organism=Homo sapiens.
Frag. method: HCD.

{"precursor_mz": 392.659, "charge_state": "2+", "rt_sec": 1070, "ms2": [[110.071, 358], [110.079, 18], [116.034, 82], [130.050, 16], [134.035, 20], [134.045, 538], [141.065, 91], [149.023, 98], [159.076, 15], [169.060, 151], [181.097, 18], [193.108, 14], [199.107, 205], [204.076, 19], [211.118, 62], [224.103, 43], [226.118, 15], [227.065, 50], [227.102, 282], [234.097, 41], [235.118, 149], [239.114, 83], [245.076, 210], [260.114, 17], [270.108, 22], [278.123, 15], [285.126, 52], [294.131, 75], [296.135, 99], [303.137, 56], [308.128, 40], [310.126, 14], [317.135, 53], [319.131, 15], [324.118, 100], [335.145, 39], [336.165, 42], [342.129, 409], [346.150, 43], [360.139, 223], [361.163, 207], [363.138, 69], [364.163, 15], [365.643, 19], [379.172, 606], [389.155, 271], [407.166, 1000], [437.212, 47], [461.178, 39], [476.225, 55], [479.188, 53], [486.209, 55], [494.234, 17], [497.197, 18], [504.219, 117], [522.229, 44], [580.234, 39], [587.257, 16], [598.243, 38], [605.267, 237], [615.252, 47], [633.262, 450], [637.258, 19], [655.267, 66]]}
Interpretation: EGTHPED (confidence 99%)
PTMs: none; Elemental formula: C31H45N9O15; Theoretical neutral mass: 783.3035 Da; Share of listed intensity explained: 66%; Backbone bonds with an ion: 6 of 6; From protein: T-complex protein 10A homolog 1 (TCP10L, Q8TDR4); Neutral mass: 783.303 Da
Marked peaks: y1 (134.045) | y3 (360.139) | y4 (497.197) | y5 (598.243) | y6 (655.267) | b5 (522.229) | y1-H2O (116.034) | y2-H2O (245.076) | y3-H2O (342.129) | y4-H2O (479.188) | y5-H2O (580.234) | y6-H2O (637.258) | y6-H2O^2 (319.131) | b2-H2O (169.060) | b3-H2O (270.108) | b4-H2O (407.166) | b5-H2O (504.219) | b6-H2O (633.262) | b6-H2O^2 (317.135) | a2 (159.076) | a5 (494.234) | internal PE-CO (199.107) | internal TH-CO (211.118) | internal PE (227.102) | internal HP (235.118) | internal TH (239.114) | internal GTH-H2O (278.123) | internal GTH (296.135) | internal THP (336.165) | internal HPE-H2O (346.150) | internal HPE (364.163) | immonium H (110.071)